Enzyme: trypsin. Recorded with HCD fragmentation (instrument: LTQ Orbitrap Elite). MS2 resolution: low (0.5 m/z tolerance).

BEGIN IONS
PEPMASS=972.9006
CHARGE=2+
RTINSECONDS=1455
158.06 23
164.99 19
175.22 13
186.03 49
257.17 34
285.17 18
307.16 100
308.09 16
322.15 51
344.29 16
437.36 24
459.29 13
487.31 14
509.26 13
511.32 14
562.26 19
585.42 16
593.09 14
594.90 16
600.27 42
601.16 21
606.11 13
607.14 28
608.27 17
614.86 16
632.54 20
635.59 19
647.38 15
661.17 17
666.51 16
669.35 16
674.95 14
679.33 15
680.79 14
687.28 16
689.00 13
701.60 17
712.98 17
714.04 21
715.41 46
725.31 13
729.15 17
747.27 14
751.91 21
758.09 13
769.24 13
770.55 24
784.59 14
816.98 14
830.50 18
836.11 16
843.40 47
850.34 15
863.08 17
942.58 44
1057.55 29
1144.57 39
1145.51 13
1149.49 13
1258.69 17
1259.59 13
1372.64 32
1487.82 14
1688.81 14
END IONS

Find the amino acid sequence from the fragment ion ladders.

Precursor: m/z 972.9006; charge: 2+; neutral mass: 1943.787 Da.

Start at 19.018 (water plus a proton) and follow the y series from the C-terminus:
y1 175.22: +156.20 = R
y2 322.15: +146.93 = F
y3 437.36: +115.21 = D
y4 600.27: +162.91 = Y
y5 715.41: +115.14 = D
y6 843.40: +127.99 = K/Q
y7 942.58: +99.18 = V
y8 1057.55: +114.97 = D
y9 1144.57: +87.02 = S
y10 1258.69: +114.12 = N
y11 1372.64: +113.95 = N
y12 1487.82: +115.18 = D
y14 1688.81: +200.99 = a gap (could be N + S, in either order)
Delta (MH+ - last y): 255.98 = maybe K/Q + K/Q

From the N-terminus, the b series, with one proton (1.007) as its origin:
b2 186.03: +185.02 = a gap (could be A + N, or G + K/Q, in either order)
b3 257.17: +71.14 = A
b4 344.29: +87.12 = S
b? 687.28: +342.99 = an unassigned stretch

The complement of y 1487.82 lies 113.69 from b 344.29: N

Combined: [185.02]ASNDNNSDV(K/Q)DYDFR. These steps give only the mass of each gap.

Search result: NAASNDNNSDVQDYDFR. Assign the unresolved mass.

185.02: NA, 185.080 by calculation
Peptide mass: 1943.788 Da (calculated).

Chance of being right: 99%
Interpreted peaks:
y2: 322.15
b2: 186.03
y6: 843.40
y5: 715.41
y7: 942.58
y4: 600.27
y9: 1144.57
b3: 257.17
y11: 1372.64
y8: 1057.55
y3: 437.36
a2 or y1-NH3: 158.06
y4 13C: 601.16
y10: 1258.69
b7: 687.28
b4: 344.29
b7-H2O: 669.35
y14: 1688.81
y12: 1487.82
y10 13C: 1259.59
y1: 175.22
y9 13C: 1145.51